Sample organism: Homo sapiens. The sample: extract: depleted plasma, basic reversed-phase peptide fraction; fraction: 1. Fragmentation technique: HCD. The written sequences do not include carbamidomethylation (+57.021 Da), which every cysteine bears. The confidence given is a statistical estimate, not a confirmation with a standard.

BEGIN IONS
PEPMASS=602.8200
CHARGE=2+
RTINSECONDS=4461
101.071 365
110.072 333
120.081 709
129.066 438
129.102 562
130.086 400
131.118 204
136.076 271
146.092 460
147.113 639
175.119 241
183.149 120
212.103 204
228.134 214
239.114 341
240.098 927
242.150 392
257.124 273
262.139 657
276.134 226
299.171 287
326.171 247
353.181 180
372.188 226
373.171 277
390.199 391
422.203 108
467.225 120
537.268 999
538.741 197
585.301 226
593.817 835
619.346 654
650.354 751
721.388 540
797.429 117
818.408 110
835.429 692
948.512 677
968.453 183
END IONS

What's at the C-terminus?
K, lysine.

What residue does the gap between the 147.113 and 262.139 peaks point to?
The observed gap, 115.026, agrees with the residue mass of aspartate (D), 115.027.

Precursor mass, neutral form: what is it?
Evaluating 2 × (m/z − 1.00728) gives 1203.625 Da.

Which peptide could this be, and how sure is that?
QQLNALFQDK
Probability: 0.99

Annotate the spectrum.
537.268 = y4; 240.098 = b2-NH3; 593.817 = prec-H2O^2; 650.354 = y5; 120.081 = imm. F; 835.429 = y7; 948.512 = y8; 262.139 = y2; 147.113 = y1; 129.102 = y1-H2O; 721.388 = y6; 130.086 = y1-NH3; 242.150 = int(QL); 390.199 = y3; 101.071 = a1; 239.114 = b2-H2O; 299.171 = int(LNA); 373.171 = y3-NH3; 257.124 = b2; 372.188 = y3-H2O; 276.134 = int(FQ); 228.134 = int(LN); 353.181 = b3-NH3; 467.225 = b4-NH3; 797.429 = b7-H2O; 818.408 = y7-NH3

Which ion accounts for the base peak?
The ion y4 accounts for m/z 537.268: the last 4 residues (FQDK), charge 1+.